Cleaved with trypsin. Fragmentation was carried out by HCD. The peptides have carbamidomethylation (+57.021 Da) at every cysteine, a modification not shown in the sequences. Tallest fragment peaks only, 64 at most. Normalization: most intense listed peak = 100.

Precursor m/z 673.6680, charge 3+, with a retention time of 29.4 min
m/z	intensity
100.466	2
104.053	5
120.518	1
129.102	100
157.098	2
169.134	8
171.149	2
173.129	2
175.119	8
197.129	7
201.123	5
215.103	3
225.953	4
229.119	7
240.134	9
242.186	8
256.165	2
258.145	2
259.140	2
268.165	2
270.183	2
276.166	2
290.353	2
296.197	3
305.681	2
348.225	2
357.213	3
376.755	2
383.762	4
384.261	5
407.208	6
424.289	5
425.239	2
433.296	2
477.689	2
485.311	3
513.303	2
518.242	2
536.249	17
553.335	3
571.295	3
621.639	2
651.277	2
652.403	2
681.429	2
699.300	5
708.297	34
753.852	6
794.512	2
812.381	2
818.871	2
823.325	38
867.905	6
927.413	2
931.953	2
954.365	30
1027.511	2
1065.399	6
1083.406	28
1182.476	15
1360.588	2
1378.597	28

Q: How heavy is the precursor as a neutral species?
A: 2017.982 Da, from (m/z − 1.00728) × 3.

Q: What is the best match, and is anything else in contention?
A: [+43.0058]-IKVEKPVVEMDGDEMTR
Confidence: fairly confident, 90%

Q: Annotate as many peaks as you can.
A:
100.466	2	unknown
104.053	5	Imm-M
120.518	1	unknown
129.102	100	a1
157.098	2	b1
169.134	8	internal PV-CO
171.149	2	unknown
173.129	2	unknown
175.119	8	y1
197.129	7	internal PV
201.123	5	internal VE-CO
215.103	3	unknown
225.953	4	unknown
229.119	7	internal VE
240.134	9	internal EK-H2O
242.186	8	unknown
256.165	2	unknown
258.145	2	internal EK
259.140	2	y2-NH3
268.165	2	b2-NH3
270.183	2	unknown
276.166	2	y2
290.353	2	unknown
296.197	3	internal PVV
305.681	2	unknown
348.225	2	unknown
357.213	3	internal KVE
376.755	2	unknown
383.762	4	unknown
384.261	5	b3
407.208	6	y3
424.289	5	internal KPVV
425.239	2	internal PVVE
433.296	2	unknown
477.689	2	y8^2+
485.311	3	a4
513.303	2	b4
518.242	2	y4-H2O
536.249	17	y4
553.335	3	unknown
571.295	3	unknown
621.639	2	y16^3+
651.277	2	y5
652.403	2	unknown
681.429	2	unknown
699.300	5	unknown
708.297	34	y6
753.852	6	y13^2+
794.512	2	unknown
812.381	2	unknown
818.871	2	unknown
823.325	38	y7
867.905	6	y15^2+
927.413	2	unknown
931.953	2	y16^2+
954.365	30	y8
1027.511	2	unknown
1065.399	6	y9-H2O
1083.406	28	y9
1182.476	15	y10
1360.588	2	y12-H2O
1378.597	28	y12